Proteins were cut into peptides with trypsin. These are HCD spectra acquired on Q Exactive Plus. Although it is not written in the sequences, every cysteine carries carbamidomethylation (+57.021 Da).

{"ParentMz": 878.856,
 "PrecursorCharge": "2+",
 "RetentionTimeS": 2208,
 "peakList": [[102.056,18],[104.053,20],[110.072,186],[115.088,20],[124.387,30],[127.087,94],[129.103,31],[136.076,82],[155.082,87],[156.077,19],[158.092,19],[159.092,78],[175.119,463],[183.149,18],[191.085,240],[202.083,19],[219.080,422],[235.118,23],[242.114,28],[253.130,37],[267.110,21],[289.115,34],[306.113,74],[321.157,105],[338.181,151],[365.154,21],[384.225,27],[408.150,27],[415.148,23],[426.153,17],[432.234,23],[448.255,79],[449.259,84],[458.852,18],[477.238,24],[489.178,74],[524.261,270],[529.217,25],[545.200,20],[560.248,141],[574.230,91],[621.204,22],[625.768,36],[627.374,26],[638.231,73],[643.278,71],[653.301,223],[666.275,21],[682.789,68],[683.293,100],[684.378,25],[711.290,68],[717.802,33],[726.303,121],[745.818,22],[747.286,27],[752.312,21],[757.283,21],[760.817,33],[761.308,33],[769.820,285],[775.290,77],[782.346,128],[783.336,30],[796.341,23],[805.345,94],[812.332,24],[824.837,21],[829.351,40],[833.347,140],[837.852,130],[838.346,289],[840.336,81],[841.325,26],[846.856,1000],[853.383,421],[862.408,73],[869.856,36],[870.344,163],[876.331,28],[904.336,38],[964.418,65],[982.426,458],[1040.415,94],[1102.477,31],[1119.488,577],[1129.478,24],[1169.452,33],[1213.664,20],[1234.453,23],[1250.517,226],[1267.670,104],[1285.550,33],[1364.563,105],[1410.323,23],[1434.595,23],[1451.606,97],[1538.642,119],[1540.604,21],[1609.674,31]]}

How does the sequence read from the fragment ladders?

At charge 2+, a precursor m/z of 878.856 gives a neutral mass of 1755.697 Da.

For the y series, read from the C-terminus and start from water plus a proton (19.018):
y1 175.119: +156.101 = R
y2 338.181: +163.062 = Y
y3 524.261: +186.080 = W
y4 653.301: +129.040 = E
y5 782.346: +129.045 = E
y6 853.383: +71.037 = A
y7 982.426: +129.043 = E
y8 1119.488: +137.062 = H
y9 1250.517: +131.029 = M
y10 1364.563: +114.046 = N
y11 1451.606: +87.043 = S
y12 1538.642: +87.036 = S
y13 1609.674: +71.032 = A
MH+ - last y ion: 147.03 = M(+15.99)

The b series goes from the N-terminus, and its starting value is a proton (1.007):
b2 219.080: +218.073 = a gap (could be A + M(+15.99), or M + S, in either order)
b3 306.113: +87.033 = S
b ion 638.231: +332.118 = a stretch that the mass alone does not identify
b ion 775.290: +137.059 = H
b ion 904.336: +129.046 = E

The peptide matched here is M(ox)ASSNMHEAEEWYR; its mass is calculated as 1755.698 Da.

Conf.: very high
Fragment matches: immonium E 102.056 | immonium M 104.053 | immonium H 110.072 | immonium Y 136.076 | b2-CH4SO 155.082 | y1-NH3 158.092 | immonium W 159.092 | y1 175.119 | a2 191.085 | int(SN) 202.083 | b2 219.080 | b3-CH4SO 242.114 | int(HE) 267.110 | int(SSN) 289.115 | b3 306.113 | y2-NH3 321.157 | y2 338.181 | b5-H2O 489.178 | y3 524.261 | y8(2+) 560.248 | b6-CH4SO 574.230 | b6-NH3 621.204 | y9(2+) 625.768 | b6 638.231 | y4 653.301 | y10(2+) 682.789 | y10(2+)+i 683.293 | b7-CH4SO 711.290 | y11(2+) 726.303 | b7-H2O 757.283 | y12-H2O(2+) 760.817 | y12-NH3(2+) 761.308 | y12(2+) 769.820 | b7 775.290 | y5 782.346 | y13-H2O(2+) 796.341 | y13(2+) 805.345 | b8-CH4SO 840.336 | precursor-CH4SO(2+) 846.856 | y6 853.383 | precursor-H2O(2+) 869.856 | precursor-NH3(2+) 870.344 | a8 876.331 | b8 904.336 | y7-H2O 964.418 | y7 982.426 | b10-CH4SO 1040.415 | y8 1119.488 | b11-CH4SO 1169.452 | y9 1250.517 | y10 1364.563 | y11 1451.606 | y12 1538.642 | y13 1609.674